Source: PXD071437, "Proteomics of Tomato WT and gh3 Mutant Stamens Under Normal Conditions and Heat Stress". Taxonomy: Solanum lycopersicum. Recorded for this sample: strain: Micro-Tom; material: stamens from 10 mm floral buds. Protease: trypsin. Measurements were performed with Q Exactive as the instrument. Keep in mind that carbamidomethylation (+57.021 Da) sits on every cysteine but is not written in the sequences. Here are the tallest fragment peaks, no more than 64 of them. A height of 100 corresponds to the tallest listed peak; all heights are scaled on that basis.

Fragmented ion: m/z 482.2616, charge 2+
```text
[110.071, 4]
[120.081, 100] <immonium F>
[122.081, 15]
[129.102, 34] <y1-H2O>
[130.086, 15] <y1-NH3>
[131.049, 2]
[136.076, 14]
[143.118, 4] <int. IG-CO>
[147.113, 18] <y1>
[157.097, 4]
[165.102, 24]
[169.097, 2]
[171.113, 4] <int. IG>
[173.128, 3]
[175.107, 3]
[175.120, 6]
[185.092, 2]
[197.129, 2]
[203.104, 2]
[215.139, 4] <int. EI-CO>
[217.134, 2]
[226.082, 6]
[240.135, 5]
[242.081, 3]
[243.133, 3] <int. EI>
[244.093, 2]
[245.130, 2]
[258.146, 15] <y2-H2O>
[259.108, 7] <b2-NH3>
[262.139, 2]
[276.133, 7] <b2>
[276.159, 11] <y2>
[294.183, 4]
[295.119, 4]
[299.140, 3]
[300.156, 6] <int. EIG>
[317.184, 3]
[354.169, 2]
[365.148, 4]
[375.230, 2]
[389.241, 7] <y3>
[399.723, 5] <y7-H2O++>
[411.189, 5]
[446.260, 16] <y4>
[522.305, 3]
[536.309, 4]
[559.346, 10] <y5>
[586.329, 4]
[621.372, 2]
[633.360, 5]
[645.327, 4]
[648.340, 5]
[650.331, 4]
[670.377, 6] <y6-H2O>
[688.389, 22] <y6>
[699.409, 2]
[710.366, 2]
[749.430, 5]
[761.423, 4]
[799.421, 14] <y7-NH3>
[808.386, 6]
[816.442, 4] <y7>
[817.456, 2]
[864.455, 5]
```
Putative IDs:
1. FQEIGLEK (confidence 0.99)
Mods: none
Formula: C44H70N10O14
Calculated mass: 962.5073 Da
Intensity explained: 63%
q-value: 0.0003
Neutral mass: 962.509 Da
Order taken from the database: none